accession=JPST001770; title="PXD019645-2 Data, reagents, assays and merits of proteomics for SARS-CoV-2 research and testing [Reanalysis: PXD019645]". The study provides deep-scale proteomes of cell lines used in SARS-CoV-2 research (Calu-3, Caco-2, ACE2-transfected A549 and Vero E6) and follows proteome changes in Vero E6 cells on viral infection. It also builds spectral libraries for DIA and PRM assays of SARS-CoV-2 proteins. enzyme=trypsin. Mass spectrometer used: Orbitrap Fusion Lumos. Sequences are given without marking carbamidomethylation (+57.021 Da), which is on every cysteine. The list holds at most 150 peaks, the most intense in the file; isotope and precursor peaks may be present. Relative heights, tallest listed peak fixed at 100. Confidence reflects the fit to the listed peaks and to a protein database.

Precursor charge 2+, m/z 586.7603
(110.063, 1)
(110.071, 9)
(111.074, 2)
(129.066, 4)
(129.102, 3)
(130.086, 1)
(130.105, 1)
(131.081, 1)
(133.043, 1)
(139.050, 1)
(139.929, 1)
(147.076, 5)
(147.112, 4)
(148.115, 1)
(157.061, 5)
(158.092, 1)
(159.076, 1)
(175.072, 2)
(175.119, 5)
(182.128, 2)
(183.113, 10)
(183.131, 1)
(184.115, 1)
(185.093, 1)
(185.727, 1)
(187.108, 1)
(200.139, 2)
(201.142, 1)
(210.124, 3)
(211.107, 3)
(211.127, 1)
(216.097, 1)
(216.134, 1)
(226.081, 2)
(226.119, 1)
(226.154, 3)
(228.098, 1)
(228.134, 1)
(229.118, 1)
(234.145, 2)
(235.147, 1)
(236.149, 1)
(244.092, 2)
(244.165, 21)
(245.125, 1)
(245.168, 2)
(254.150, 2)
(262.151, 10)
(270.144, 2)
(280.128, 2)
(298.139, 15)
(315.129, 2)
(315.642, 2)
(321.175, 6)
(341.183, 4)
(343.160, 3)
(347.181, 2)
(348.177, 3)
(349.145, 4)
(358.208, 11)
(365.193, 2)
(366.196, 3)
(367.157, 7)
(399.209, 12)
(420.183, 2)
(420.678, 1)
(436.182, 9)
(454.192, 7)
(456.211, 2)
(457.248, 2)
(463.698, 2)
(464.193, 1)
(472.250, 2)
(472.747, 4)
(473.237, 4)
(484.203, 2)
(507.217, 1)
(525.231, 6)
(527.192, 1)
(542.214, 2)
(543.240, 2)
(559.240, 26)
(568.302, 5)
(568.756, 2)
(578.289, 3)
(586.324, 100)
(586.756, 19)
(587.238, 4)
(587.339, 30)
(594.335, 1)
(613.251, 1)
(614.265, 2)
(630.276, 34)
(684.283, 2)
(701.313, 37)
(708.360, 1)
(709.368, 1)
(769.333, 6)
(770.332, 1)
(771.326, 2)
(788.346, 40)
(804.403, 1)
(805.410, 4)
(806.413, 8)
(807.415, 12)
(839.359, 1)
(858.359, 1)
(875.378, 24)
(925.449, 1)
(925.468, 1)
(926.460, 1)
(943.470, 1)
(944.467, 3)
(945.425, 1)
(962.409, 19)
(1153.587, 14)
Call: [Gln->pyro-Glu]-QVSSSAACHSR (prob. 0.99)
PTMs: cyclisation to pyroglutamate on the N-terminus | Molecular formula: C45H73N17O18S | Monoisotopic mass: 1171.5040 Da | Precursor mass error: +1.7 ppm | Measured neutral mass: 1171.506 Da | Order taken from the database: Q1-V2
Annotation:
  788.35 y7
  701.31 y6
  630.28 y5
  559.24 y4
  875.38 y8
  586.76 precursor 2+
  962.41 y9
  298.14 b3
  399.21 y3
  183.11 a2
  262.15 y2
  110.07 immonium H
  454.19 b5-H2O
  367.16 b4-H2O
  525.23 b6-H2O
  147.08 int SS-CO
  157.06 int SS-H2O
  175.12 y1
  211.11 b2
  175.07 int SS
  280.13 b3-H2O
  315.64 y5 2+
  543.24 b6
  270.14 a3
  111.07 immonium H isotope
  542.21 y4-NH3
  684.28 y6-NH3
  771.33 y7-NH3
  159.08 int SA
  613.25 y5-NH3
  131.08 int SA-CO
  184.12 a2 isotope
  158.09 y1-NH3
  245.13 y2-NH3
  187.11 int VS
  133.04 immonium C(cam)